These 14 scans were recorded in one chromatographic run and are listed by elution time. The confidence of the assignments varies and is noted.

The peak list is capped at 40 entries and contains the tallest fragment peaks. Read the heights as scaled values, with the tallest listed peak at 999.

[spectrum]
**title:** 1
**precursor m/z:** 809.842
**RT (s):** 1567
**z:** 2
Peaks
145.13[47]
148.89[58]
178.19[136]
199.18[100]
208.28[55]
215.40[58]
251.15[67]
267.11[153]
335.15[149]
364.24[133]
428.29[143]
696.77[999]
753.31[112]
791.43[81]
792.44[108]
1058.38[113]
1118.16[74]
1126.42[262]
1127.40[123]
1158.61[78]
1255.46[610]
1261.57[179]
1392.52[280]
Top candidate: IIHED(-18.01)GYSEEEC(+57.02)R [outside chance, 25%]; IIHEDGYS(-18.01)EEEC(+57.02)R [outside chance, 5%]
Localization is not certain.
Annotated peaks for the first candidate:
199.18 a2
251.15 int IH
267.11 int HE
335.15 y2
364.24 b3
696.77 y11++
753.31 y12++
1126.42 y9
1255.46 y10
1392.52 y11

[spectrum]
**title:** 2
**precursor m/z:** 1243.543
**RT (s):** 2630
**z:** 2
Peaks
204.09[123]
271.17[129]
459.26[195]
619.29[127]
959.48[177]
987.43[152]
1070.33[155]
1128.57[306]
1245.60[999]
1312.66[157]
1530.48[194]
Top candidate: TC(+57.02)SNVNWARRSEC(+57.02)NMC(+57.02)NTPK picked at isotope +1 [uncertain, 45%]
Annotated peaks:
459.26 y4
619.29 y5
1245.60 b10

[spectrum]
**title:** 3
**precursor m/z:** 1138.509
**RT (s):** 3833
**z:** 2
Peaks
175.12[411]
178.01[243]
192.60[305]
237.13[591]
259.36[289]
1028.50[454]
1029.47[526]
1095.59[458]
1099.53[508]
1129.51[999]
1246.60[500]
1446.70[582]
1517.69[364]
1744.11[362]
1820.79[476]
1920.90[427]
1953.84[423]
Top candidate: MSHTSGSAAEAFAHTMQDLQR [probable, 90%]
Explained intensity: 60%
Protein's organism: Homo sapiens
Peptide ends: one end was not made by the enzyme
Annotated peaks:
175.12 y1
1028.50 y8
1029.47 y19++
1099.53 y9
1129.51 precursor-H2O++
1246.60 y10
1446.70 y12
1517.69 y13
1920.90 y18

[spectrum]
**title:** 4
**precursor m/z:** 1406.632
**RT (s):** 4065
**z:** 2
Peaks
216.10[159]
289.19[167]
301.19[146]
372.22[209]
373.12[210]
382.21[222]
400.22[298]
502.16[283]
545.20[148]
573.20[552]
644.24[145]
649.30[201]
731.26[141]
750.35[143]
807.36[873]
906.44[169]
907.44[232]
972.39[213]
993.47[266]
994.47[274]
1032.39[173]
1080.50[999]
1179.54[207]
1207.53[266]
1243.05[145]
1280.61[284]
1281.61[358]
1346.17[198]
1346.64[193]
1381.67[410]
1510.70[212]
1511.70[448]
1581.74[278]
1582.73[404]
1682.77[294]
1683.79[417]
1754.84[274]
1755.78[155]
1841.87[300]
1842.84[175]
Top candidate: SAGLAPDC(+57.02)EASATAETTVSSVGTC(+57.02)E(+14.02)AAGK [outside chance, 30%]; SAGLAPDC(+57.02)EASATAETTVSSVGTC(+57.02)EAAGK(+14.02) [outside chance, 20%]
Localization is not certain.
Annotated peaks for the first candidate:
216.10 b3
373.12 int PDC(+57.02)
382.21 b5-H2O
400.22 b5
502.16 int PDC(+57.02)E
573.20 int PDC(+57.02)EA
649.30 y6
750.35 y7
807.36 y8
906.44 y9
972.39 b10
993.47 y10
994.47 y10 isotope
1080.50 y11
1280.61 y13
1281.61 y13 isotope
1381.67 y14
1510.70 y15
1581.74 y16
1582.73 y16 isotope
1682.77 y17
1683.79 y17 isotope

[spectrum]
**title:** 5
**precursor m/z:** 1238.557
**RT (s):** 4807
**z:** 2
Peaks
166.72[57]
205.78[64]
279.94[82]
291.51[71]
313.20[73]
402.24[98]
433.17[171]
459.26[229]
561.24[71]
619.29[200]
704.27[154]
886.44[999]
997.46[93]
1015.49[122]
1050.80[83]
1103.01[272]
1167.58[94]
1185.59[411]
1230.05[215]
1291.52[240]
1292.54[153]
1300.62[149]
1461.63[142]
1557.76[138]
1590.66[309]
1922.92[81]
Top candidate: C(+39.99)KPGYDSQGSLDGLEPGLC(+57.02)GPGTK [uncertain, 40%]
Annotated peaks:
402.24 y4
433.17 int PGYD
459.26 y5
619.29 y6
704.27 b6
886.44 y9
1015.49 y10
1103.01 y22++
1167.58 y12-H2O
1185.59 y12
1230.05 precursor-NH3++
1291.52 b12
1300.62 y13
1461.63 b14
1557.76 y16
1590.66 b15

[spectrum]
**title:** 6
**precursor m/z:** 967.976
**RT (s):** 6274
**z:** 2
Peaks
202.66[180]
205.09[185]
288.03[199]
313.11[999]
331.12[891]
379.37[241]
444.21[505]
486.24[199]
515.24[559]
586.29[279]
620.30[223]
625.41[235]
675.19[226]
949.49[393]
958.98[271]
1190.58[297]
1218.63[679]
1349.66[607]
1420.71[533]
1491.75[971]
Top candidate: (+27.99)-SGTGIAAMSVMRPEQIMK [outside chance, 35%]
Annotated peaks:
313.11 b4-H2O
331.12 b4
444.21 b5
515.24 b6
1218.63 y10
1420.71 y12
1491.75 y13

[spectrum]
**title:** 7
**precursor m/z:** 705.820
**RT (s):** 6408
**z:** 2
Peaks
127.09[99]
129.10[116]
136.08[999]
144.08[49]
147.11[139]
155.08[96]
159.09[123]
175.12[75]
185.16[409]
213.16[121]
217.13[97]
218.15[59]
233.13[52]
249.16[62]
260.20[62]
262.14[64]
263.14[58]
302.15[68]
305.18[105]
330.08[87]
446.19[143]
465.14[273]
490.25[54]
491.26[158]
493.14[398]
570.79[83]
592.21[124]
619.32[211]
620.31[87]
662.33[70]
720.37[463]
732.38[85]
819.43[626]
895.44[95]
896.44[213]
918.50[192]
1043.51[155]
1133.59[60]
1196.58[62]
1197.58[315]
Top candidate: C(+39.99)ADYVVTGAWSAK [favoured, 75%]
Annotated peaks:
129.10 y1-H2O
136.08 Y immonium
147.11 y1
159.09 W immonium
218.15 y2
263.14 int YV
305.18 y3
330.08 b3
465.14 a4
491.26 y4
493.14 b4
592.21 b5
619.32 y6
720.37 y7
819.43 y8
918.50 y9
1196.58 y11

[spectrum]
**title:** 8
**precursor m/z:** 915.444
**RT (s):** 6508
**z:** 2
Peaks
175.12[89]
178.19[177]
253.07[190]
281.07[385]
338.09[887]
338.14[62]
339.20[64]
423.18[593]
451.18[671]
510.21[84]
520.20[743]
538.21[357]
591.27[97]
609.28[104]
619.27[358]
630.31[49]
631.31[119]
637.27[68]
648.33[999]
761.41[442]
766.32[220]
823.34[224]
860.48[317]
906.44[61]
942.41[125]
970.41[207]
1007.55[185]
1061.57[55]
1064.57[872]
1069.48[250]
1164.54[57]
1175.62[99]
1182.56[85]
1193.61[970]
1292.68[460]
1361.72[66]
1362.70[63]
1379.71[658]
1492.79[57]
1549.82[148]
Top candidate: C(+39.99)HGLSVEGFVLPSSTTR [favoured, 75%]
Annotated peaks:
175.12 y1
253.07 a2
281.07 b2
338.09 b3
423.18 a4
451.18 b4
510.21 a5
520.20 b5-H2O
538.21 b5
619.27 b6-H2O
630.31 y6-H2O
631.31 y6-NH3
648.33 y6
761.41 y7
766.32 b7
823.34 b8
860.48 y8
906.44 precursor-H2O++
942.41 a9
970.41 b9
1007.55 y9
1064.57 y10
1069.48 b10
1164.54 b11-H2O
1182.56 b11
1193.61 y11
1292.68 y12
1361.72 y13-H2O
1362.70 y13-NH3
1379.71 y13
1492.79 y14
1549.82 y15

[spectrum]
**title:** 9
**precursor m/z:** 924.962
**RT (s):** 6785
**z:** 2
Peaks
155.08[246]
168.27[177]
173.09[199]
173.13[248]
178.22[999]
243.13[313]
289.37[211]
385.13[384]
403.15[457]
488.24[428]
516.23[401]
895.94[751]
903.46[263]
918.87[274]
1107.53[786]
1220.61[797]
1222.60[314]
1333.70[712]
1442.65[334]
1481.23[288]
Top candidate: EASDIILTD(-18.01)DNFSSIVK [outside chance, 15%]; EASDIILTDD(-18.01)NFSSIVK [outside chance, 15%]; EASDIILT(-18.01)DDNFSSIVK [outside chance, 5%]
Localization is not certain.
Annotated peaks for the first candidate:
173.09 a2
385.13 b4-H2O
403.15 b4
488.24 a5
516.23 b5
1107.53 y10
1220.61 y11
1333.70 y12

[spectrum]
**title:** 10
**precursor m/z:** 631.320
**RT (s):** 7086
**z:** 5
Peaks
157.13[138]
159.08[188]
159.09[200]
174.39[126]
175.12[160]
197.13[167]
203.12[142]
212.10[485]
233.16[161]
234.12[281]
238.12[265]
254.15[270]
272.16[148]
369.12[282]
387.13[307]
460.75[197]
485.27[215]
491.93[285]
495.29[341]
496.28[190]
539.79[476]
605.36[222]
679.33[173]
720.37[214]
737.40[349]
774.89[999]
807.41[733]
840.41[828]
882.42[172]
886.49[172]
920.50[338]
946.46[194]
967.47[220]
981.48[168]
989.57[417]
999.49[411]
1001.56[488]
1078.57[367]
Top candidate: KVADALT(+27.99)NAVAHVDDMPNALSALSDLHAHK [outside chance, 25%]; (+27.99)-KVADALTNAVAHVDDMPNALSALSDLHAHK [outside chance, 10%]
Localization is not certain.
Annotated peaks for the first candidate:
159.08 int SA
212.10 int PN
254.15 int ALS-H2O
272.16 int ALS
460.75 y8++
485.27 b5
491.93 y14+++
496.28 y9++
539.79 y10++
605.36 y5
720.37 y6
737.40 y14++
774.89 b15++
807.41 y7
840.41 b16++
920.50 y8
967.47 y18++
981.48 b19++
1078.57 y10

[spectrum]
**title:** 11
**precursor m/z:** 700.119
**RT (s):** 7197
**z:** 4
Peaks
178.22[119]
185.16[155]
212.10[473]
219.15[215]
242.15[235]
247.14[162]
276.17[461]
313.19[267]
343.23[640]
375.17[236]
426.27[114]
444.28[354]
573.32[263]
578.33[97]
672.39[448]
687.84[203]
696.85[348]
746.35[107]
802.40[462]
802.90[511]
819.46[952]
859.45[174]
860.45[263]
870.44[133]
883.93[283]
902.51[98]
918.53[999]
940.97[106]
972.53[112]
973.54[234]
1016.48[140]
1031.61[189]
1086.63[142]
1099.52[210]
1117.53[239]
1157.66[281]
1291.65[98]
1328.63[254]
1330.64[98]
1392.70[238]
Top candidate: FKPSYVHS(+27.99)FGLTPNYIVFVETPVK [favoured, 70%]; FKPS(+27.99)YVHSFGLTPNYIVFVETPVK [outside chance, 10%]; FKPSYVHSFGLT(+27.99)PNYIVFVETPVK [outside chance, 5%]
Localization is not certain.
Protein's organism: Homo sapiens
Annotated peaks for the first candidate:
212.10 int PN
219.15 int VF-CO
247.14 int VF
276.17 b2
313.19 int KPS
343.23 y3
375.17 int PNY
426.27 y4-H2O
444.28 y4
573.32 y5
672.39 y6
687.84 b12-H2O++
696.85 b12++
802.40 b14++
802.90 b14++ isotope
819.46 y7
859.45 b7
883.93 b15++
918.53 y8
1031.61 y9
1291.65 b11
1392.70 b12

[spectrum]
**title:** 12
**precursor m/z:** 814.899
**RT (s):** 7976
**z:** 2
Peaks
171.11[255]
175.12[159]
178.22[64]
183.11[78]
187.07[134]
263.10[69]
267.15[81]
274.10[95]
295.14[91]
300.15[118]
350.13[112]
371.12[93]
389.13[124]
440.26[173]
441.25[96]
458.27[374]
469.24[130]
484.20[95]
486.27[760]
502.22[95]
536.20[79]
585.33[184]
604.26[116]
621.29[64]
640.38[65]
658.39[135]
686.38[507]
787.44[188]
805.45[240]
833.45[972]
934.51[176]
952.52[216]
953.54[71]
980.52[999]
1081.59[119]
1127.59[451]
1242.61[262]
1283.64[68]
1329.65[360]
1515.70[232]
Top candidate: IGESDFFFTVPVS(+27.99)R [favoured, 80%]
Annotated peaks:
171.11 b2
175.12 y1
187.07 int GE
263.10 int DF
267.15 int FF-CO
274.10 int GES
295.14 int FF
300.15 b3
350.13 int SDF
389.13 int GESD
469.24 y4-NH3
484.20 b5-H2O
486.27 y4
502.22 b5
585.33 y5
686.38 y6
833.45 y7
980.52 y8
1127.59 y9
1242.61 y10
1329.65 y11
1515.70 y13

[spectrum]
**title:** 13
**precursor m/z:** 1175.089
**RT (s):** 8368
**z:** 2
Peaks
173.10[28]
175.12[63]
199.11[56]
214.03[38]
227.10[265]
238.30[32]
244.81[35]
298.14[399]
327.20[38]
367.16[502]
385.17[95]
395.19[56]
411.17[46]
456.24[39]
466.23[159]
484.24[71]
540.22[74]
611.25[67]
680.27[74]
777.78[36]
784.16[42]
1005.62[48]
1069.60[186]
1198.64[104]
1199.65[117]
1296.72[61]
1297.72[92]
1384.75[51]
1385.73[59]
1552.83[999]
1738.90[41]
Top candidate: C(+39.99)AVPEASVPASVEPVEQLGSALR [outside chance, 35%]
Annotated peaks:
175.12 y1
199.11 int PE-CO
227.10 int PE
298.14 int PEA
385.17 int PEAS
411.17 b4
484.24 int PEASV
540.22 b5
611.25 b6
680.27 b7-H2O
1069.60 y10
1198.64 y11
1199.65 y11 isotope
1297.72 y12
1384.75 y13
1552.83 y15

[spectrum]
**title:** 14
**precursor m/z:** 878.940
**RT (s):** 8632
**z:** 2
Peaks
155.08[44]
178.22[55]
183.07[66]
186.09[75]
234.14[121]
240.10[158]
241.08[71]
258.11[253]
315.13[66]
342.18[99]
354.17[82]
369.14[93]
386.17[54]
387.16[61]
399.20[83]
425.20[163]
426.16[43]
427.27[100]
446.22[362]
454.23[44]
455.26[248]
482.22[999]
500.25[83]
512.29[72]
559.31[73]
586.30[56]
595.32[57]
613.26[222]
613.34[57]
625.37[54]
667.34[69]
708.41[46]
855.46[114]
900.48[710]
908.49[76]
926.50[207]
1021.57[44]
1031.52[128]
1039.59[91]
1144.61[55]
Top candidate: TPMGLLLEALGQEQEAG [probable, 90%]
Explained intensity: 19%
Protein's organism: Homo sapiens
Peptide ends: one end was not made by the enzyme
Annotated peaks:
258.11 y3-H2O
386.17 y4-H2O
500.25 b5
595.32 b6-H2O
613.34 b6
708.41 b7-H2O
855.46 b8
908.49 b9-H2O
926.50 b9
1021.57 b10-H2O
1039.59 b10

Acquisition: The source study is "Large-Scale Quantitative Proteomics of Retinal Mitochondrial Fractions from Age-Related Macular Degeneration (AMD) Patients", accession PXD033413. Sample source (organism): Homo sapiens. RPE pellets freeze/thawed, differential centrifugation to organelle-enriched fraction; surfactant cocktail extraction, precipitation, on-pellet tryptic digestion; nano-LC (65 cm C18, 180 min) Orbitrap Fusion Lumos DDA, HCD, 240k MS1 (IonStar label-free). The digest was prepared with trypsin. Instrument for these spectra: Orbitrap Fusion Lumos.